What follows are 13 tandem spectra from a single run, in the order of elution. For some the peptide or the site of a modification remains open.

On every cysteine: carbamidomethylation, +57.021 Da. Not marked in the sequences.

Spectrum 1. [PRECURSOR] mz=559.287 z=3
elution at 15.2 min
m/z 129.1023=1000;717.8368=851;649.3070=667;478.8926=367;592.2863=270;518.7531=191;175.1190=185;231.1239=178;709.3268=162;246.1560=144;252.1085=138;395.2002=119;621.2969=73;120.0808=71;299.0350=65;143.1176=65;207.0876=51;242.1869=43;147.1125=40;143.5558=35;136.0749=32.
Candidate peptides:
* LKHNFGMARPEGYR (prob. 99%)
Ions assigned: 175.1190 [y1], 395.2002 [y3], 621.2969 [y5], 518.7531 [y9^2], 592.2863 [y10^2], 649.3070 [y11^2], 717.8368 [y12^2], 478.8926 [y12^3], 242.1869 [b2], 709.3268 [y12-NH3^2], 252.1085 [HN internal], 120.0808 [F immonium], 136.0749 [Y immonium]

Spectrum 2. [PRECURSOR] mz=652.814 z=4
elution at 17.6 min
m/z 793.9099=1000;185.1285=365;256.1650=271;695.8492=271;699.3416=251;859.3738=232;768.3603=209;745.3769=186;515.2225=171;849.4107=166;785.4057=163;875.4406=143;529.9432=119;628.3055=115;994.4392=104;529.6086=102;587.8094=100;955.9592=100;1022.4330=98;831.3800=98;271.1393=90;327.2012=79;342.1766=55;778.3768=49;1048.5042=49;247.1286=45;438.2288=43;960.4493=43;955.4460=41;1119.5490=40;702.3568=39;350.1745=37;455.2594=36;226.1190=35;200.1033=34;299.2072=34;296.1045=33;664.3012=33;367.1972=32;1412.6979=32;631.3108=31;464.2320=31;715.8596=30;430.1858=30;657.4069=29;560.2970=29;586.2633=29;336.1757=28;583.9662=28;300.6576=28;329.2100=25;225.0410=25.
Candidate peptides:
* GRDGEIACYPVSENHHEGGVLRR (prob. 90%)
Ions assigned: 657.4069 [y6], 329.2100 [y6^2], 587.8094 [y10^2], 695.8492 [y12^2], 464.2320 [y12^3], 745.3769 [y13^2], 793.9099 [y14^2], 529.6086 [y14^3], 875.4406 [y15^2], 583.9662 [y15^3], 955.4460 [y16^2], 515.2225 [b5], 628.3055 [b6], 699.3416 [b7], 350.1745 [b7^2], 859.3738 [b8], 430.1858 [b8^2], 1022.4330 [b9], 785.4057 [y14-NH3^2], 831.3800 [a8], 994.4392 [a9], 664.3012 [PVSENH internal], 529.9432 [y14^3+i]
Probably co-isolated: LAAAQAAM(ox)ANKVE, 2+, precursor 652.34. Ions: 185.1285 [b2], 247.1286 [y2], 256.1650 [b3], 327.2012 [b4], 455.2594 [b5], 778.3768 [y7], 849.4107 [y8], 1048.5042 [y10], 1119.5490 [y11]

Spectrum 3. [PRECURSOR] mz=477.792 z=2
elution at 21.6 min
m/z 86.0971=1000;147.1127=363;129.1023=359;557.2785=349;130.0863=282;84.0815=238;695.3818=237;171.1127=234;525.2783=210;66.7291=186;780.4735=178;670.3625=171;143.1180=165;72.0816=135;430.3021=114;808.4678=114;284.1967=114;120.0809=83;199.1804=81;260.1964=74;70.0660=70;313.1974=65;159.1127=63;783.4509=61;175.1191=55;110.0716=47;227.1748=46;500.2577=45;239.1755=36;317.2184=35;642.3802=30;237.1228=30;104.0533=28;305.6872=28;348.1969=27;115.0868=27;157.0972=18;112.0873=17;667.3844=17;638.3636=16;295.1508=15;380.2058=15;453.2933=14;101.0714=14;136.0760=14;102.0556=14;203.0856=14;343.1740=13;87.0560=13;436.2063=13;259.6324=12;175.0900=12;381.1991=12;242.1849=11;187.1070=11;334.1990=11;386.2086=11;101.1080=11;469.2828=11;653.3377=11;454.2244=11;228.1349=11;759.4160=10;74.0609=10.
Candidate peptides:
* GVRPDLGLK (prob. 99%)
Ions assigned: 147.1127 [y1], 260.1964 [y2], 317.2184 [y3], 430.3021 [y4], 642.3802 [y6], 157.0972 [b2], 313.1974 [b3], 525.2783 [b5], 638.3636 [b6], 695.3818 [b7], 348.1969 [b7^2], 808.4678 [b8], 130.0863 [y1-NH3], 242.1849 [y2-H2O], 780.4735 [y7-H2O], 129.1023 [a2], 667.3844 [a7], 143.1180 [LG-CO internal], 171.1127 [LG internal], 284.1967 [LGL internal], 70.0660 [P immonium], 72.0816 [V immonium], 84.0815 [K-NH3 immonium], 86.0971 [L/I immonium], 101.1080 [K immonium], 112.0873 [R-NH3 immonium]

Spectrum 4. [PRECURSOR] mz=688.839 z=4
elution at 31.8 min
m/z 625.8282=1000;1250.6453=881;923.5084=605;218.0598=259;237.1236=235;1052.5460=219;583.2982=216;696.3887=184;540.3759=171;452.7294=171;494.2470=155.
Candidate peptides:
* TYKGSGVQTTVGCYPTEGGLIEAHAR (prob. 60%)
Ions assigned: 583.2982 [y5], 696.3887 [y6], 923.5084 [y9], 1052.5460 [y10], 1250.6453 [y12], 625.8282 [y12^2], 452.7294 [b9-H2O^2], 237.1236 [a2], 218.0598 [GC internal]

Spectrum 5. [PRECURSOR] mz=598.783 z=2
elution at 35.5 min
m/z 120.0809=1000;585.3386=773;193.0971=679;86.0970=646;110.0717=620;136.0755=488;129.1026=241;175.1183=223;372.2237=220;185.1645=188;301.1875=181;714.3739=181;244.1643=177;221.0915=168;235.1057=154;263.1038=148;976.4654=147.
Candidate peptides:
* GYFDEPALER (prob. 90%)
Ions assigned: 175.1183 [y1], 585.3386 [y5], 714.3739 [y6], 976.4654 [y8], 221.0915 [b2], 193.0971 [a2], 235.1057 [FD-CO internal], 263.1038 [FD internal], 86.0970 [L/I immonium], 120.0809 [F immonium], 136.0755 [Y immonium]

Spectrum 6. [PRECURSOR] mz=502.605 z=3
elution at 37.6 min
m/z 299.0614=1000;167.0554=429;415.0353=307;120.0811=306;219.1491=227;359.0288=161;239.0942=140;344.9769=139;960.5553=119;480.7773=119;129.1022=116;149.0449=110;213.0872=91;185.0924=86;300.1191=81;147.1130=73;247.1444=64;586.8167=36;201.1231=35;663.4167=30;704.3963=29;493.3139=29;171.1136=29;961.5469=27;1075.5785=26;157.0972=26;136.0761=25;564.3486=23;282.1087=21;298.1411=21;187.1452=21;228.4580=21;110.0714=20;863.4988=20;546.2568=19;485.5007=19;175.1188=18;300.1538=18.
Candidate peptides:
* VFSPDPAEVAFAKK (prob. 99%)
Ions assigned: 147.1130 [y1], 493.3139 [y4], 564.3486 [y5], 663.4167 [y6], 863.4988 [y8], 960.5553 [y9], 480.7773 [y9^2], 1075.5785 [y10], 586.8167 [y11^2], 247.1444 [b2], 546.2568 [b5], 129.1022 [y1-H2O], 219.1491 [a2], 282.1087 [SPD-H2O internal], 298.1411 [PAE internal], 300.1191 [SPD internal], 300.1538 [AEV internal], 120.0811 [F immonium]

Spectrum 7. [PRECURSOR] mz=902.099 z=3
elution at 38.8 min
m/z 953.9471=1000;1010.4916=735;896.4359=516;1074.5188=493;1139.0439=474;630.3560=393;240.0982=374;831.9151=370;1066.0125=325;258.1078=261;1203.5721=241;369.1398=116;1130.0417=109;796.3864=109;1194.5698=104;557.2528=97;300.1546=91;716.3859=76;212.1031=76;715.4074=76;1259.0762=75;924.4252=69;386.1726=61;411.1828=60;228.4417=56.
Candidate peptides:
* GLEQEQLDEACGDSSTRLPSGLSVR (prob. 90%)
Ions assigned: 715.4074 [y7], 630.3560 [y12^2], 716.3859 [y14^2], 831.9151 [y16^2], 896.4359 [y17^2], 953.9471 [y18^2], 1010.4916 [y19^2], 1074.5188 [y20^2], 1139.0439 [y21^2], 300.1546 [b3], 557.2528 [b5], 1066.0125 [y20-NH3^2], 1130.0417 [y21-H2O^2], 1259.0762 [y23-NH3^2], 411.1828 [b4-NH3], 240.0982 [EQ-H2O internal], 258.1078 [EQ internal]

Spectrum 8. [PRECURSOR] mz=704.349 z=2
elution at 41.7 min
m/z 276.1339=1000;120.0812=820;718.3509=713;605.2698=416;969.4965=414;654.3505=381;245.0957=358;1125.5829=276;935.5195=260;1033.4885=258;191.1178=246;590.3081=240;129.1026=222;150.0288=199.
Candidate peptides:
* FAGVDTVLGPEM(ox)R (prob. 90%)
Ions assigned: 605.2698 [y5], 718.3509 [y6], 1033.4885 [y9], 276.1339 [b3], 969.4965 [y9-CH4SO], 1125.5829 [y11-CH4SO], 191.1178 [a2], 120.0812 [F immonium]

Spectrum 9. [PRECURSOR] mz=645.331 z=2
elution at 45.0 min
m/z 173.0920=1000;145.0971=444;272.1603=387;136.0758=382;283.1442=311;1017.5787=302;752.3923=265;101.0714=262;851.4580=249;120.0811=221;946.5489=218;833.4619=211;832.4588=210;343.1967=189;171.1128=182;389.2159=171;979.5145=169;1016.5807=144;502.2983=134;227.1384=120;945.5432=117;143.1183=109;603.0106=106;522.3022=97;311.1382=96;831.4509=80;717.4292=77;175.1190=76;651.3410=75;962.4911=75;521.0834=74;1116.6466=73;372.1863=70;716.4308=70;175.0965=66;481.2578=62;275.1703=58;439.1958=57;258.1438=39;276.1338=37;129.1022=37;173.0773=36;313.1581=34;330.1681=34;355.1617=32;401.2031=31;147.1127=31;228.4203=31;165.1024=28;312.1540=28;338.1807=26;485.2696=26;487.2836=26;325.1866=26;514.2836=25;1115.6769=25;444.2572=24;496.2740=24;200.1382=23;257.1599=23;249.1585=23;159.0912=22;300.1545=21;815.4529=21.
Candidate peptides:
* YFQVTEALYR (prob. 99%)
Ions assigned: 175.1190 [y1], 338.1807 [y2], 522.3022 [y4], 651.3410 [y5], 752.3923 [y6], 851.4580 [y7], 979.5145 [y8], 311.1382 [b2], 439.1958 [b3], 962.4911 [y8-NH3], 481.2578 [y8-H2O^2], 283.1442 [a2], 401.2031 [VTEA internal], 101.0714 [Q immonium], 120.0811 [F immonium], 136.0758 [Y immonium]

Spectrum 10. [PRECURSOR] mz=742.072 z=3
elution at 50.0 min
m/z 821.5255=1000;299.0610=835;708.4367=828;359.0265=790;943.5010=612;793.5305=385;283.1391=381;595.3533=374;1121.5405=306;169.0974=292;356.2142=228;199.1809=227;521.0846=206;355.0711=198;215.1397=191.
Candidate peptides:
* REVPLLIPANPDNAAYLETK (prob. 60%)
Ions assigned: 1121.5405 [y10], 595.3533 [b5], 708.4367 [b6], 821.5255 [b7], 793.5305 [a7], 283.1391 [PAN internal]

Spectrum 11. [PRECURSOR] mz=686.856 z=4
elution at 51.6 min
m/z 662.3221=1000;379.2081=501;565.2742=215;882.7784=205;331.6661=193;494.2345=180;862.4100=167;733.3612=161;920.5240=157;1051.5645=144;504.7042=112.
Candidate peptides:
* VSDAEAAFDKIGRQPAILEAPADFGR (prob. 60%)
Ions assigned: 379.2081 [y3], 494.2345 [y4], 565.2742 [y5], 662.3221 [y6], 331.6661 [y6^2], 733.3612 [y7], 862.4100 [y8]

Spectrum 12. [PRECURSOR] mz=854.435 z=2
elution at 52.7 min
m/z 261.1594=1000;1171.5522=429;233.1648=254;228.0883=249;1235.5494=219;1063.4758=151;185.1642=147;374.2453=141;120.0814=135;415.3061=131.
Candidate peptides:
* LFLVTAEDTPDALM(ox)R (prob. 90%)
Ions assigned: 1063.4758 [y9], 1235.5494 [y11], 261.1594 [b2], 374.2453 [b3], 1171.5522 [y11-CH4SO], 233.1648 [a2], 120.0814 [F immonium]

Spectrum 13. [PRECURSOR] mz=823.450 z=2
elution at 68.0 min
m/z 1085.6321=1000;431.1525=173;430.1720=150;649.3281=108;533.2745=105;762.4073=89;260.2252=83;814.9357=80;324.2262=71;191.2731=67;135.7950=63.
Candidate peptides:
* QGFDIPLLIGGATTSR (prob. 60%)
Ions assigned: 649.3281 [y7], 762.4073 [y8], 1085.6321 [y11], 430.1720 [b4-H2O], 431.1525 [b4-NH3], 814.9357 [precursor-NH3^2], 324.2262 [IPL internal]

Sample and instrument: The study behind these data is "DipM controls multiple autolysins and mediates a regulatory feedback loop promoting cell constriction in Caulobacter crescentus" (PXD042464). Organism(s): Caulobacter vibrioides. Sample details: strain: NA1000 derivative; material: cells; extract: anti-FLAG co-immunoprecipitation after formaldehyde crosslinking. Protease: trypsin. Instrument: Q Exactive Plus (fragmentation by HCD).